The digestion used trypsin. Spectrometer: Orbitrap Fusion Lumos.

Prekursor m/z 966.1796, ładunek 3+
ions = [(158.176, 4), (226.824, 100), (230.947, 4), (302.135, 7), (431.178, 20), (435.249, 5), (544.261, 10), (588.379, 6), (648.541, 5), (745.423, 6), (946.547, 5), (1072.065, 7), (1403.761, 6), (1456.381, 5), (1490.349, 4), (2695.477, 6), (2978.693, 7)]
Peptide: (ac)-SSVDILVPDLPESVADATVATWHK(tmtpro) (prob. 60%)
Observed mass: 2895.517 Da
Peak labels: 431.178 is b4 | 544.261 is b5 | 302.135 is SVD internal | 588.379 is y2 | 1403.761 is y10 | 946.547 is y5